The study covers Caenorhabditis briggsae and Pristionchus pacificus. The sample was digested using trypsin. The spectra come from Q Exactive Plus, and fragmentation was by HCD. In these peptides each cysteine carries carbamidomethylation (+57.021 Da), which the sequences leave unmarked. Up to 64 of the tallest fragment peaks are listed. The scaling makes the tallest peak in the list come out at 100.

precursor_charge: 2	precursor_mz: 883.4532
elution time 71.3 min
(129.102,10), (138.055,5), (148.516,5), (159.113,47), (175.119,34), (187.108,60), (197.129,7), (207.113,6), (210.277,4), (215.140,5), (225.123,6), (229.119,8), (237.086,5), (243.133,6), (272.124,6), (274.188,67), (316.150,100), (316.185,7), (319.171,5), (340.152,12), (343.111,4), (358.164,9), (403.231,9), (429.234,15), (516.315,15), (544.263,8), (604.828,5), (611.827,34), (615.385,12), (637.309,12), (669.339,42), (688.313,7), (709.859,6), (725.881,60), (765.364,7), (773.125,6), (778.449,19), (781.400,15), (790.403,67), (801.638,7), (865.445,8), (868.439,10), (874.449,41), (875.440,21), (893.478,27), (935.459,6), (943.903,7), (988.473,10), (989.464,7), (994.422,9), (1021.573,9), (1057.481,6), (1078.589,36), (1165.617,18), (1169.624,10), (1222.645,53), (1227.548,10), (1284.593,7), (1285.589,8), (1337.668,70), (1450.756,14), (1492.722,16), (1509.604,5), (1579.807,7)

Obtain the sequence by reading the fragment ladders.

From precursor m/z 883.4532 and charge 2+, the neutral mass comes to 1764.892 Da.

Beginning at water plus a proton (19.018), read the y ions from the C-terminus:
y1 175.119: +156.101 = R
y2 274.188: +99.069 = V
y3 403.231: +129.043 = E
y4 516.315: +113.084 = L/I
y5 615.385: +99.070 = V
y6 778.449: +163.064 = Y
y7 893.478: +115.029 = D
y8 1021.573: +128.095 = K
y9 1078.589: +57.016 = G
y10 1165.617: +87.028 = S
y11 1222.645: +57.028 = G
y12 1337.668: +115.023 = D
y13 1450.756: +113.088 = L/I
y14 1579.807: +129.051 = E
Whole peptide (MH+) minus the last y ion: 186.09 = tentatively W, or S + V, order unknown

b series, read from the N-terminus, starting from a proton (1.007):
b2 187.108: +186.101 = tentatively S + V, order unknown
b3 316.150: +129.042 = E
b4 429.234: +113.084 = L/I
b5 544.263: +115.029 = D
b7 688.313: +144.050 = tentatively G + S, order unknown
b? 1492.722: +804.409 = a gap, not read here
Gap from the last b ion to MH+ - H2O: 255.17 = tentatively R + V, order unknown

That gives {186.101}ELDGSGKDYVLEVR; these steps do not settle the rest. Leu and Ile weigh the same, so both are written L.

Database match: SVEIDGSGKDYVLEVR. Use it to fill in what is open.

186.101: SV, 186.100 by calculation
Whole peptide: calculated 1764.889 Da, measured 1764.892.

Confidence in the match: confident, 99%
Ion assignments:
159.113: a2
175.119: y1
187.108: b2
215.140: internal EI-CO
225.123: internal EI-H2O
229.119: internal VE
243.133: internal EI
274.188: y2
316.150: b3
340.152: internal EID-H2O
358.164: internal EID
403.231: y3
429.234: b4
516.315: y4
544.263: b5
611.827: y11²⁺
615.385: y5
669.339: y12²⁺
688.313: b7
725.881: y13²⁺
778.449: y6
781.400: y14-H2O²⁺
790.403: y14²⁺
874.449: precursor-H2O²⁺
893.478: y7
1021.573: y8
1078.589: y9
1165.617: y10
1222.645: y11
1337.668: y12
1450.756: y13
1492.722: b14
1579.807: y14